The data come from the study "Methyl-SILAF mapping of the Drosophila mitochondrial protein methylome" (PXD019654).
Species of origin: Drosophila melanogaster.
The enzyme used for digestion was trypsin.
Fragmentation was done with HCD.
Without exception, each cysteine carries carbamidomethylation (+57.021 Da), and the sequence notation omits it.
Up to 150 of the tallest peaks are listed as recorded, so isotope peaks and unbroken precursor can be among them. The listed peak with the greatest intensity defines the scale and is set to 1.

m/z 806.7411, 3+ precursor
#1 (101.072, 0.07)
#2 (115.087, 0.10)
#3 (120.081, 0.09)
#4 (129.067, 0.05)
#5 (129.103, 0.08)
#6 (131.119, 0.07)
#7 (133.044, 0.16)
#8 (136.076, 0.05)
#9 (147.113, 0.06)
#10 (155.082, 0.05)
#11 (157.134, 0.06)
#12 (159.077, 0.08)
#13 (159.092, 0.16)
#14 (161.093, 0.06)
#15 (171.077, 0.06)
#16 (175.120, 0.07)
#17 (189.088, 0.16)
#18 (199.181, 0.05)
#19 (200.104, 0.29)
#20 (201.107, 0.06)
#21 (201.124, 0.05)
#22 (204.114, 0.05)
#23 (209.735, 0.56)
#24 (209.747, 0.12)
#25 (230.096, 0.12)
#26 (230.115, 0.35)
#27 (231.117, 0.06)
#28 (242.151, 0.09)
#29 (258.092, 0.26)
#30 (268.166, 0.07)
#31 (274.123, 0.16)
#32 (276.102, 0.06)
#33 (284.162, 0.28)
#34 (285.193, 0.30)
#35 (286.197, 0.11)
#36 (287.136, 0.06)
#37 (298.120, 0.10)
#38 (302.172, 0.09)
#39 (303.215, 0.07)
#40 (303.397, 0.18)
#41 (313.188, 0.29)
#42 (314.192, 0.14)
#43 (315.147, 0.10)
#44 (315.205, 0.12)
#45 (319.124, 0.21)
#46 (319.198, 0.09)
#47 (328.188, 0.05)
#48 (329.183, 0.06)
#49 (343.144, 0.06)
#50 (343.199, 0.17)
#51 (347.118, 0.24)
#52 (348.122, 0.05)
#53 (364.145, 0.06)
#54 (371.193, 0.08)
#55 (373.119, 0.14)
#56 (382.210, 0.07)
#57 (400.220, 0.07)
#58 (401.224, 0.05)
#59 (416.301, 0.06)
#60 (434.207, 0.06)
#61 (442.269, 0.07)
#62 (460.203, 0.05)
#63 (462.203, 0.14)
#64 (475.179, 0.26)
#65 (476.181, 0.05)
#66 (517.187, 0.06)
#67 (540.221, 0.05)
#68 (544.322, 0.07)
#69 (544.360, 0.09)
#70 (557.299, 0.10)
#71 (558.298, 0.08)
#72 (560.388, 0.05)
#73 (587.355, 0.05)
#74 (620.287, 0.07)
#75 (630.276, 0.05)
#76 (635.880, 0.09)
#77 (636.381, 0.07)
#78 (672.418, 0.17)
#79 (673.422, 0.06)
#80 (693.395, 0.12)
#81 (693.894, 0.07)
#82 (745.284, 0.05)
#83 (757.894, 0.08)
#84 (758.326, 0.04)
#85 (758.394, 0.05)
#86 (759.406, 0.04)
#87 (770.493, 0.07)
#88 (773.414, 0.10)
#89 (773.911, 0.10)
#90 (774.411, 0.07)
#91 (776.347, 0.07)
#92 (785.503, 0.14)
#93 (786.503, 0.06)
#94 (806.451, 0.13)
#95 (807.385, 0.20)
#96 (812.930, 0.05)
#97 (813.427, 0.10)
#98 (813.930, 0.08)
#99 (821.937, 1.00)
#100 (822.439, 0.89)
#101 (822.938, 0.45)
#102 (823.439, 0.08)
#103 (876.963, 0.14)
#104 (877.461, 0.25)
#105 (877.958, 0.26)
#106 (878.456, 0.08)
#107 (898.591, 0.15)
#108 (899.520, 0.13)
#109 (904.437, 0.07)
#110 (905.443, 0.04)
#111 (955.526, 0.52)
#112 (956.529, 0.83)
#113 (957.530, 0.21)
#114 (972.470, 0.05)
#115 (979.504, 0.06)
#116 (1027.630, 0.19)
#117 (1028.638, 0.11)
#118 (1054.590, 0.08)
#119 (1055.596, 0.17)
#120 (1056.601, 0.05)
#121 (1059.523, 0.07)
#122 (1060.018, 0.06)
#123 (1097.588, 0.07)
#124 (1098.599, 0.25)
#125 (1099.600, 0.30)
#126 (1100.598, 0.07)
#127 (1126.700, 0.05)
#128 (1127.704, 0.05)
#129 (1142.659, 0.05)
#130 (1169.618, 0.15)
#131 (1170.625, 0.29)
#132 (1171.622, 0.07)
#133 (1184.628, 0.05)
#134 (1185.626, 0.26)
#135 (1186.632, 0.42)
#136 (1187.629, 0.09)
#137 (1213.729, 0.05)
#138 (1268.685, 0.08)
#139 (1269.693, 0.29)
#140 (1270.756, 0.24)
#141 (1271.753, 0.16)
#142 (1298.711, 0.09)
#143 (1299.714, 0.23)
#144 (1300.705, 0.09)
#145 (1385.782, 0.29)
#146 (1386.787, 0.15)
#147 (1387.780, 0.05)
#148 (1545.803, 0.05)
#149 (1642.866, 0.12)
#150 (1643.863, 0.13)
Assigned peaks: y1 +K 147.113, y2 +R 303.215, y3 +L 416.301, y4 +Q 544.360, y5 +Q 672.418, y6 +L 785.503, y7 +L 898.591, y8 +E 1027.630, y9 +V 1126.700, y10 +S 1213.729, y11 +G 1270.756, y11^2+ 635.880, y12 +N[+0.9840] 1385.782, y12^2+ 693.395, y13 +C 1545.803, y13^2+ 773.414, y14 +P 1642.866, y14^2+ 821.937, b2 +TS 189.088, b3 +I 302.172, b4 +C 462.203, b6 +WQ 776.347, y1-H2O 129.103, y14-H2O^2+ 812.930, y14-NH3^2+ 813.427, y15-H2O^2+ 876.963, y15-NH3^2+ 877.461, b2-H2O 171.077, b3-H2O 284.162, b5-H2O 630.276, b6-H2O 758.326, a2 161.093, a4 434.207, PCN[+0.9840] internal 373.119, ICW internal 460.203, CWQ internal 475.179, immonium Q 101.072, immonium C(cam) 133.044, immonium W 159.092, CWQ internal M+1 476.181, y11^2+ M+1 636.381, y5 M+1 673.422, y12^2+ M+1 693.894, y13^2+ M+1 773.911, y13^2+ M+2 774.411, y6 M+1 786.503, y14-NH3^2+ M+1 813.930, y14^2+ M+1 822.439, y14^2+ M+2 822.938, y14^2+ M+3 823.439, y15-NH3^2+ M+1 877.958, y15-NH3^2+ M+2 878.456, y8 M+1 1028.638, y9 M+1 1127.704, y11 M+1 1271.753, y12 M+1 1386.787, y12 M+2 1387.780, y14 M+1 1643.863
ID: TSICWQPCN[+0.9840]GSVELLQQLRK
Chance of being right: 0.99
Could also be: none found
Mods: deamidation on N9
Monoisotopic mass: 2417.1832 Da
Explained intensity: 41%
Bond coverage: 17 of 19
Species: Drosophila melanogaster
Residues whose order the peaks leave open: T1-S2, W5-Q6